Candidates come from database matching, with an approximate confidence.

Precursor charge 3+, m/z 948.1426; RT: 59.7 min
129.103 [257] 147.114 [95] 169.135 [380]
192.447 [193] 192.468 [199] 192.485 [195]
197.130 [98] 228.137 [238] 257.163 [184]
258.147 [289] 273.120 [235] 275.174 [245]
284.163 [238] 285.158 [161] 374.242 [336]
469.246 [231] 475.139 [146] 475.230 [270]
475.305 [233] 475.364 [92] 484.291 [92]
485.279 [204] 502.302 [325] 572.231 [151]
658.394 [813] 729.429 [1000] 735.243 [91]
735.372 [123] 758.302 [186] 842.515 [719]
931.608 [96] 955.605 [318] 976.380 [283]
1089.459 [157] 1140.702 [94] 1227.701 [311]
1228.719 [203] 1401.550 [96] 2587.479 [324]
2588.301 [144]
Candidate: AAGAGEDADW(diox)LEGGSPVSGQLLAGVQVQK
Certainty: tentative, 40%
Not ruled out: something else (tentative, 60%)
Measured neutral mass: 2841.406 Da
Fragment assignments: 729.43 y7; 658.39 y6; 842.52 y8; 169.14 internal-PV-CO; 374.24 y3; 502.30 y4; 955.61 y9; 1227.70 y12; 258.15 y2-NH3; 976.38 b10; 129.10 y1-H2O; 275.17 y2; 228.14 internal-VQ; 284.16 internal-SPV; 273.12 internal-SGQ; 469.25 internal-PVSGQ; 485.28 y4-NH3; 758.30 b9; 257.16 y2-H2O; 285.16 internal-GVQ; 1089.46 b11; 572.23 b7; 197.13 internal-PV; 1401.55 b15-H2O; 147.11 y1; 484.29 y4-H2O

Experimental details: The biological source of the sample is Homo sapiens. The sample: strain: HEK293T; material: cells; treatment: mitomycin C; dose: 100 ng/ml; time: 24 h; extract: tandem affinity purification (streptavidin and S-protein beads). The digest was prepared with trypsin. The spectra come from Q Exactive, and fragmentation was by HCD.